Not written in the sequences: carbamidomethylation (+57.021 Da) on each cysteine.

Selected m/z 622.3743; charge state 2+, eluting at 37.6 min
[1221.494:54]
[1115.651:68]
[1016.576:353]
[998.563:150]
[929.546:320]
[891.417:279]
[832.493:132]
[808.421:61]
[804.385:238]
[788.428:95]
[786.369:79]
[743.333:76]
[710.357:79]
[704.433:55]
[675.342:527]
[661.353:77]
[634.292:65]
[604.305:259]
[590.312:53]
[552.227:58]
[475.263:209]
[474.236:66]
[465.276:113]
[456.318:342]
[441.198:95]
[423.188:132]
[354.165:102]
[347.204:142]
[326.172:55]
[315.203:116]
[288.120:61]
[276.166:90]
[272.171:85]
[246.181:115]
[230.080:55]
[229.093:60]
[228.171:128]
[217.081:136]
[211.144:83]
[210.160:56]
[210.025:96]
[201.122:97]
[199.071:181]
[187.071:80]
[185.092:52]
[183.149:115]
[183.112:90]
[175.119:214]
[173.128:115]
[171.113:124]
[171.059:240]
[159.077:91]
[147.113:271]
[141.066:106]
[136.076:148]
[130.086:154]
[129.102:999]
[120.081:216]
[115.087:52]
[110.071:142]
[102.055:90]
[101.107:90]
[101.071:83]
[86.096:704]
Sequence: KVSPGAFTPLVK
Posterior probability: 99%
Elemental formula: C59H98N14O15
Theoretical neutral mass: 1242.7336 Da
Precursor mass error: +0.4 ppm
Protein: Decorin (DCN, P07585)
Location: 119-130
Order not shown by the fragments: G5-A6, F7-T8, P9-L10
Matched peaks:
| m/z | ion |
|---|---|
| 147.113 | y1 |
| 246.181 | y2 |
| 456.318 | y4 |
| 704.433 | y6 |
| 832.493 | y8 |
| 929.546 | y9 |
| 465.276 | y9^2 |
| 1016.576 | y10 |
| 1115.651 | y11 |
| 228.171 | b2 |
| 315.203 | b3 |
| 788.428 | b8 |
| 998.563 | b10 |
| 129.102 | y1-H2O |
| 130.086 | y1-NH3 |
| 210.160 | b2-H2O |
| 211.144 | b2-NH3 |
| 101.107 | a1 |
| 474.236 | int(PGAFT) |
| 86.096 | immonium L/I |
| 120.081 | immonium F |

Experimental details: In terms of species, the sample is from Homo sapiens. Enzyme used for proteolysis: trypsin. These are HCD spectra acquired on Q Exactive HF.